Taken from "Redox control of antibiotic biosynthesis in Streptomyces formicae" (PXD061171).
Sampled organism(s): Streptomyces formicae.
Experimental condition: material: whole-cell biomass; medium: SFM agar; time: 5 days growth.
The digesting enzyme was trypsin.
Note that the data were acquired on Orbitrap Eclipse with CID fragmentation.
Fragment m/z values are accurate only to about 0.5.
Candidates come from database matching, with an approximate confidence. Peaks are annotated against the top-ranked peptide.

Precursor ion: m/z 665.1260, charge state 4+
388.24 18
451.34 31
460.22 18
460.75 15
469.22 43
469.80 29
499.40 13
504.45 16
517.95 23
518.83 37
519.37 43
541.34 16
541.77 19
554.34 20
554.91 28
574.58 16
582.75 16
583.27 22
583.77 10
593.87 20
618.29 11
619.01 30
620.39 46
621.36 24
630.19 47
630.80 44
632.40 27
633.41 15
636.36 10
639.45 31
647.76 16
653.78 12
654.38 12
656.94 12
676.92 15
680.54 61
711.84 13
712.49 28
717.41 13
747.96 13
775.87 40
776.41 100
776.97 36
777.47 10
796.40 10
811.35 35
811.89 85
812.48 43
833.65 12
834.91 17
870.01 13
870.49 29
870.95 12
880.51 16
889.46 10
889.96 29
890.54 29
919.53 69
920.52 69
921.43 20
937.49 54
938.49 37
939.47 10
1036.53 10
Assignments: {"499.40": "y5", "636.36": "y6", "919.53": "y8", "711.84": "y10²⁺", "776.41": "y12²⁺", "811.89": "y13²⁺", "889.46": "y15²⁺", "620.39": "b3", "717.41": "b4", "880.51": "b5", "937.49": "b6", "1036.53": "b7", "653.78": "b11²⁺", "870.01": "b12²⁺", "618.29": "b10²⁺ or y6-H2O", "621.36": "b3 M+1", "938.49": "b6 M+1"}
Sequence: [+304.2071]-ISDPYGVAGAAK[+304.2071]PWHGAVPR [near certain]
Mods: a TMTpro tag on the N-terminus and a TMTpro tag on K12
Formula: C110[13C]14H191N29[15N]4O31
Precursor error: +0.5 ppm
Intensity explained: 31%
Backbone bonds with an ion: 11 of 19
From protein: Protein kinase domain-containing protein (KY5_4863, A0A291QDU4)
Taxon: Streptomyces formicae